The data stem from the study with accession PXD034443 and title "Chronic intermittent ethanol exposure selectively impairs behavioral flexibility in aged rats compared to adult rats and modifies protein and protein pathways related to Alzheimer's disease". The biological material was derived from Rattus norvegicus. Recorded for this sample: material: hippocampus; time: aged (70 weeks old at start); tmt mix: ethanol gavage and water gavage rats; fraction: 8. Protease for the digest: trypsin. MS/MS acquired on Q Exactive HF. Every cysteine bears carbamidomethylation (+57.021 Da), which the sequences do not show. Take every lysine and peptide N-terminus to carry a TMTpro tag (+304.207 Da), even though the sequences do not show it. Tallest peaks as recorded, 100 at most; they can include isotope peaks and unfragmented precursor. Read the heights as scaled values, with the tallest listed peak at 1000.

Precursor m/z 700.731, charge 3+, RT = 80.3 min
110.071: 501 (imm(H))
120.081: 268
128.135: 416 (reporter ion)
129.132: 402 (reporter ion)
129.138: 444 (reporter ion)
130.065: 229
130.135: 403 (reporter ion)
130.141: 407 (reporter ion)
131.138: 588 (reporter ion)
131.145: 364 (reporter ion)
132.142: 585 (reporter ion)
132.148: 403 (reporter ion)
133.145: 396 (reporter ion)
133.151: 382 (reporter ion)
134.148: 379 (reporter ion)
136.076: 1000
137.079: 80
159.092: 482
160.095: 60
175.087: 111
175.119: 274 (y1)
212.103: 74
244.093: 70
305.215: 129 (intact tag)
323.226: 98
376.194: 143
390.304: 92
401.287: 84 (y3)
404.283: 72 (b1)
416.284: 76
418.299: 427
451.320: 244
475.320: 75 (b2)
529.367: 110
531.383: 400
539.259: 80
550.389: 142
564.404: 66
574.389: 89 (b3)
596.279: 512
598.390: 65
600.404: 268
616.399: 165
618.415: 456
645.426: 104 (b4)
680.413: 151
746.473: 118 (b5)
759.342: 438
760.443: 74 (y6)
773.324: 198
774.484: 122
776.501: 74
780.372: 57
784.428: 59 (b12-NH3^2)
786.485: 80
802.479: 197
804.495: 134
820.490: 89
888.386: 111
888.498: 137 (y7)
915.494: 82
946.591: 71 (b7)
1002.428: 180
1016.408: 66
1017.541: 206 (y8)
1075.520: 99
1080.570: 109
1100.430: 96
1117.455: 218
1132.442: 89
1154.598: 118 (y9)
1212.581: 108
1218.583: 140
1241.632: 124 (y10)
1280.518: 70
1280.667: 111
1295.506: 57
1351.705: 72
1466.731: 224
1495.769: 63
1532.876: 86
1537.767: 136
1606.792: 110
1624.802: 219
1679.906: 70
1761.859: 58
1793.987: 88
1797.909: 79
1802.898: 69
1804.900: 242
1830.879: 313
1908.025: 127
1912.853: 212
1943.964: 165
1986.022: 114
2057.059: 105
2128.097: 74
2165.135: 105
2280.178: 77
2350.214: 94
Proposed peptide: VAVATLSHEQMIDLLR
Match confidence: 99%
Formula: C86[13C]7H159N23[15N]2O27S | Matched intensity: 39% | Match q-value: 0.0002 | Neutral mass: 2099.171 Da